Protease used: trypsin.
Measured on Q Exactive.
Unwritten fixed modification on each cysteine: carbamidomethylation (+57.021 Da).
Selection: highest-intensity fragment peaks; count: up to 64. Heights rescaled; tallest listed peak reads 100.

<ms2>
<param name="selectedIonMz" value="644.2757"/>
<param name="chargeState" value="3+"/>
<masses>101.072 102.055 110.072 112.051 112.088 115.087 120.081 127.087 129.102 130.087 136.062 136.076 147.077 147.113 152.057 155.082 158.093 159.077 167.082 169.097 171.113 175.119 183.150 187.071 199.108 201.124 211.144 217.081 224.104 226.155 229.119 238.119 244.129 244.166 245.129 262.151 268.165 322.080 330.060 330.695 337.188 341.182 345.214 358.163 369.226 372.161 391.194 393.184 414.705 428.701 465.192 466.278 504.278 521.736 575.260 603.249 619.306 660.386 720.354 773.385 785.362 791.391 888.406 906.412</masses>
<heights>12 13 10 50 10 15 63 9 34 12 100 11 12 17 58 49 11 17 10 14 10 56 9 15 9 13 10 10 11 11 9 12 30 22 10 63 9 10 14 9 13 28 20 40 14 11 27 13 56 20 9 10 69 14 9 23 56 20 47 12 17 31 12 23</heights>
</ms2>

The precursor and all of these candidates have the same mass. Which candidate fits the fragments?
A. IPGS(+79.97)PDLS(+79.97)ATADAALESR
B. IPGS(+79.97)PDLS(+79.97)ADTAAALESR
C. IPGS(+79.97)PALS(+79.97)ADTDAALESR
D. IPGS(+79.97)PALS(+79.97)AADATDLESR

Answer: D
Matched b and y fragment ions: 6 for A, 6 for B, 7 for C and 11 for D.

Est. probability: 99%
Peak identities:
504.278: y4
262.151: y2
175.119: y1
619.306: y5
720.354: y6
358.163: DLE internal
791.391: y7
244.129: y4-NH3++
391.194: y3
906.412: y8
603.249: b6
785.362: b8-H3PO4
337.188: b4-H3PO4
102.055: Imm-E
773.385: y7-H2O
888.406: y8-H2O
158.093: y1-NH3
322.080: PGS(+79.97) internal
211.144: b2
112.088: Imm-R-NH3
575.260: a6
268.165: b3
183.150: a2